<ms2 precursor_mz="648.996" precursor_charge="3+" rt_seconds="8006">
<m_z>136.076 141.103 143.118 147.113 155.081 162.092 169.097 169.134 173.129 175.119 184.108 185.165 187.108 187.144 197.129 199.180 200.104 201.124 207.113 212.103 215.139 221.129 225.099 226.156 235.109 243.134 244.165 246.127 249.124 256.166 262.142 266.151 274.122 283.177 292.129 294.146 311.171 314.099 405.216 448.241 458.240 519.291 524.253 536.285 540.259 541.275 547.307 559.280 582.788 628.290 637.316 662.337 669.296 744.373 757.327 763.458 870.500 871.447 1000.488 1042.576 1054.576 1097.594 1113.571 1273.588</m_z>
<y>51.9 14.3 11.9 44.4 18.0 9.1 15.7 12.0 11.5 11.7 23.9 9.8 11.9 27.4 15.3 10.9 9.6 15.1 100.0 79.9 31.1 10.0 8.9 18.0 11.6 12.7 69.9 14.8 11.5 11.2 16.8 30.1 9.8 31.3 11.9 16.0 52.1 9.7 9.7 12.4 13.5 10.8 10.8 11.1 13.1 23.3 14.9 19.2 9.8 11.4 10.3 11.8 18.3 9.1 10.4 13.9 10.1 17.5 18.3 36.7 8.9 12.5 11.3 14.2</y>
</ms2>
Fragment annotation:
147.113	y1+
207.113	a2+
235.109	b2+
262.142	y2+
448.241	y4+
540.259	int PASFH
547.307	y5+
662.337	y6+
669.296	int PASFHE
870.500	y8-H2O+
1042.576	y10+
First choice: SFPASFHEPGLLDVSVDK
Reliability: 90%
Chemical formula: C89H133N21O28 | Share of listed intensity explained: 23% | Cleavages seen: 7 of 17 | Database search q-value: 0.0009 | From protein: Transmembrane protein (CELE_F13D12.5, Q19393) | Position in protein: 402-419 | Observed mass: 1943.966 Da

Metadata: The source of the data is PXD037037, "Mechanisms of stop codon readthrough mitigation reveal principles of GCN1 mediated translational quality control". Organisms in this study: Caenorhabditis elegans and Homo sapiens. Peptides were produced with trypsin as the protease. Instrument used: Q Exactive HF. Fragmentation used: HCD.